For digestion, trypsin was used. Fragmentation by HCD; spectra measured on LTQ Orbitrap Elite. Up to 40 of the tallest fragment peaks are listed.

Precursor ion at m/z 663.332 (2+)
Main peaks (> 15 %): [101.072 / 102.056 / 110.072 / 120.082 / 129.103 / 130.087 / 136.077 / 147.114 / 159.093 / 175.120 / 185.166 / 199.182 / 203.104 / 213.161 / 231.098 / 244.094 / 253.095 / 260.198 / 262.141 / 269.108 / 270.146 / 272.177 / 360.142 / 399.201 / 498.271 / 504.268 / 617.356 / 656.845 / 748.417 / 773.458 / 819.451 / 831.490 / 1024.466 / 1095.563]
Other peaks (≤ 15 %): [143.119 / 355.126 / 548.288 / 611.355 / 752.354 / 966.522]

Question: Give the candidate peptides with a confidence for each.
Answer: TEEFAHLVHDK - 99%

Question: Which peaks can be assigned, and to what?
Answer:
m/z 102.056: immonium E
m/z 110.072: immonium H
m/z 120.082: immonium F
m/z 129.103: y1-H2O
m/z 130.087: y1-NH3
m/z 147.114: y1
m/z 185.166: internal-LV-CO
m/z 203.104: a2
m/z 213.161: internal-LV
m/z 231.098: b2
m/z 253.095: internal-HD
m/z 262.141: y2
m/z 360.142: b3
m/z 399.201: y3
m/z 498.271: y4
m/z 548.288: y9²⁺
m/z 611.355: y5
m/z 748.417: y6
m/z 819.451: y7
m/z 966.522: y8
m/z 1095.563: y9

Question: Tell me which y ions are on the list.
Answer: y1, y2, y3, y4, y5, y6, y7, y8 and y9.

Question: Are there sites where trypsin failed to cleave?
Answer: Zero missed sites.

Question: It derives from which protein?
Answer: Long-chain fatty acid-CoA ligase (FAA4, A0A1D8PU56), residues 619 to 629.